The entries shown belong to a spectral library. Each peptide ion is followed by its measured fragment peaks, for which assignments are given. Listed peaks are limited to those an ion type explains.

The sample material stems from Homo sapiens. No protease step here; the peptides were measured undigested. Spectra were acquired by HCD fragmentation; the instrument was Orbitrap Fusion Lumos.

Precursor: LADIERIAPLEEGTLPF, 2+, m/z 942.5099
[263.1390, 100] = y2
[882.5046, 53] = b8
[1594.8893, 35] = a15 iso1
[1621.8711, 27] = b15
[1593.8889, 26] = a15
[1490.7747, 16] = b14-H2O
[1221.6805, 14] = b11
[1508.7966, 13] = b14
[282.1812, 12] = internal IAP
[1092.6479, 11] = b10
[811.4689, 10] = b7
[312.1909, 10] = internal TLP
[1407.7424, 9] = b13
[340.1870, 9] = internal PLE
[1350.7354, 8] = b12
[680.3713, 8] = b6-H2O
[698.3826, 7] = b6
[185.1283, 7] = b2
[627.2983, 7] = internal PLEEGT
[774.3641, 6] = y7-H2O
[120.0805, 6] = imm F
P(correct): 99%

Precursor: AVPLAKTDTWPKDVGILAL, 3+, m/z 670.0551
[761.9175, 100] = b14(2+)
[610.3562, 69] = internal PKDVGI
[203.1391, 69] = y2
[132.1020, 54] = y1
[143.1180, 47] = a2
[1083.5829, 26] = b10
[171.1129, 20] = b2
[185.1285, 17] = y2-H2O
[282.1813, 14] = b6-NH3(2+)
[211.1444, 14] = internal PL
[1522.8276, 13] = b14
[497.2726, 13] = internal PKDVG
[410.2762, 12] = internal PLAK
[183.1492, 11] = internal PL-CO
[753.4144, 11] = b14-H2O(2+) iso1
[752.9119, 10] = b14-H2O(2+)
[846.9703, 9] = b16(2+)
[790.4271, 8] = b15(2+)
[452.2866, 8] = b5
[712.8830, 7] = b13(2+) iso1
[385.2082, 7] = internal DVGI
[925.5728, 7] = y9
[268.1658, 7] = b3
[712.3804, 6] = b13(2+)
[272.1242, 6] = internal DVG
[159.0918, 6] = imm W
[919.5302, 5] = y17(2+)
[910.5270, 5] = y17-H2O(2+)
P(correct): 99%

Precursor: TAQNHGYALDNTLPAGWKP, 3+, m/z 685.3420
[655.3566, 100] = y6
[540.2926, 53] = internal PAGWK
[843.3721, 43] = b8
[412.1979, 41] = internal PAGW
[328.1816, 39] = y6(2+)
[634.7863, 33] = b12-H2O(2+)
[1071.4766, 30] = b10
[956.4553, 28] = b9
[244.1654, 26] = y2
[772.3353, 20] = b7
[643.7913, 20] = b12(2+)
[136.0756, 20] = imm Y
[1268.5636, 19] = b12-H2O
[116.0706, 17] = y1
[226.1183, 17] = internal PAG
[201.1231, 15] = internal LD-CO
[768.4412, 14] = y7
[1400.6660, 14] = b13 iso1
[1286.5706, 13] = b12
[1399.6527, 11] = b13
[145.0969, 11] = a2
[1185.5380, 11] = b11
[315.1817, 10] = internal WK
[169.0968, 10] = internal PA
[1167.5093, 10] = b11-H2O
[1098.5558, 9] = y10
[215.1387, 9] = internal TL
[593.2677, 9] = b11(2+)
[558.3035, 8] = y5
[185.1283, 8] = internal AL
[552.2526, 8] = b5
[173.0918, 8] = b2
[584.7584, 8] = b11-NH3(2+)
[229.1178, 8] = internal LD
[1382.6398, 7] = b13-NH3
P(correct): 99%

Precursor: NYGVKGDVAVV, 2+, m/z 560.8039
[904.4528, 100] = b9
[833.4156, 31] = b8
[250.1186, 24] = a2
[217.1547, 20] = y2
[118.0864, 14] = y1
[278.1134, 13] = b2
[1003.5211, 12] = b10
[335.1348, 11] = b3
[887.4279, 10] = b9-NH3
[734.3461, 10] = b7
[843.4944, 9] = y9
[136.0758, 9] = imm Y
[876.4561, 7] = a9
[434.2030, 6] = b4
[343.1607, 5] = internal GDVA
[886.4412, 4] = b9-H2O
[171.1128, 4] = internal VA
[452.7296, 4] = b9(2+)
[417.2118, 3] = b8(2+)
[143.1181, 3] = internal VA-CO
[687.4071, 3] = y7
[221.0919, 3] = internal YG
[406.2089, 3] = a4
[816.3855, 3] = b8-NH3
[400.2203, 2] = internal VKGD
[975.5249, 2] = a10
[619.3211, 2] = b6
P(correct): 99%

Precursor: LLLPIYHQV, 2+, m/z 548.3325
[756.4043, 100] = y6
[227.1755, 83] = b2
[199.1805, 61] = a2
[378.7056, 41] = y6(2+)
[136.0758, 31] = imm Y
[869.4877, 28] = y7
[546.2668, 19] = y4
[383.2050, 18] = y3
[639.3252, 17] = internal PIYHQ
[511.2666, 11] = internal PIYH
[659.3510, 8] = y5
[228.1345, 7] = y2-H2O
[229.1185, 7] = y2-NH3
[435.2481, 6] = y7(2+)
P(correct): 99%